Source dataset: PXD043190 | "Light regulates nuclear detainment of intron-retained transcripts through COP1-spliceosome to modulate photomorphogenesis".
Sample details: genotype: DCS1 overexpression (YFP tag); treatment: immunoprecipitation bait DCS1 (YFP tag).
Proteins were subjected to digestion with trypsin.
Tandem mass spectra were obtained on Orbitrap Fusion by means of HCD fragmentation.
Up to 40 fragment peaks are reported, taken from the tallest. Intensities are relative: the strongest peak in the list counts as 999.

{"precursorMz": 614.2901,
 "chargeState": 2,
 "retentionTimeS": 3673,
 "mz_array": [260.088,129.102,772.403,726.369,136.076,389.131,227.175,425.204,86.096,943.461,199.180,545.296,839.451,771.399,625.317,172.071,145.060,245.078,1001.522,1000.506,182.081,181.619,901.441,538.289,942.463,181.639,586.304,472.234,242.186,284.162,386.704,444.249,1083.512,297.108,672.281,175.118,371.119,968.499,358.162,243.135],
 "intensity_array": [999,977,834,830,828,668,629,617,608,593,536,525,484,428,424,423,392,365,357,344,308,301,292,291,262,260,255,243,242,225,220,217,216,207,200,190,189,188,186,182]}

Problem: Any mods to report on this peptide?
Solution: No modifications to list.

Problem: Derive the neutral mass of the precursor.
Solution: By the relation M = (m/z − 1.00728) × 2, M is 1226.566 Da.

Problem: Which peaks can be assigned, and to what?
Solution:
m/z 86.096: immonium L/I
m/z 136.076: immonium Y
m/z 145.060: b(2)
m/z 182.081: y(1)
m/z 242.186: int. LK
m/z 243.135: int. EL
m/z 245.078: int. DE
m/z 260.088: b(3)
m/z 297.108: y(2)
m/z 358.162: int. DEL
m/z 371.119: b(4)-H2O
m/z 389.131: b(4)
m/z 425.204: y(3)
m/z 538.289: y(4)
m/z 625.317: y(5)
m/z 672.281: b(7)-H2O
m/z 726.369: y(6)
m/z 839.451: y(7)
m/z 968.499: y(8)
m/z 1083.512: y(9)

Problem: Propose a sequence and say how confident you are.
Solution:
1. SGDELTSLKDY	0.99

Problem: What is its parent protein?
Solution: Heat shock protein 90-2 (HSP90-2, P55737), residues 441 to 451; it is shared, with other genes numbering 10.

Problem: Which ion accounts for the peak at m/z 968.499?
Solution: Peak m/z 968.499 -> y(8): the last 8 residues (ELTSLKDY), charge 1+.

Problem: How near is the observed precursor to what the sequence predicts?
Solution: Taking 614.2906 as the calculated m/z, the error equals -0.8 ppm.